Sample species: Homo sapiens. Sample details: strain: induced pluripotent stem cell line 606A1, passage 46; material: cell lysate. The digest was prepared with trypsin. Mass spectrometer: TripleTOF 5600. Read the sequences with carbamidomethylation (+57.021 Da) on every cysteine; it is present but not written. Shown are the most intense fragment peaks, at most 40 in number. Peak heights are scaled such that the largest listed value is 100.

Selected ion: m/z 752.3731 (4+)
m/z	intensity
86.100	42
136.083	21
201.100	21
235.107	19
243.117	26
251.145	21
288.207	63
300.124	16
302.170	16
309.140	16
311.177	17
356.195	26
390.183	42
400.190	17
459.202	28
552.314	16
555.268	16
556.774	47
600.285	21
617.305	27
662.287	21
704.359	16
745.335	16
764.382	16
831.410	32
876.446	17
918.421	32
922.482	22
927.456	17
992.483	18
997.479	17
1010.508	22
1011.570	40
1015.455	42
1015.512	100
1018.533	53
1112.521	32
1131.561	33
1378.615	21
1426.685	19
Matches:
* NFQNIFPPSATLHLSNIPPSVAEEDLR	90%
Intensity explained: 35%; Cleavages seen: 7 of 26; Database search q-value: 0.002
Labelled peaks:
y2: 288.207
internal-QNI: 356.195
b3: 390.183
y10++: 556.774
b5-NH3: 600.285
b5: 617.305
b6: 764.382
y7: 831.410
y9-H2O: 997.479
y9: 1015.512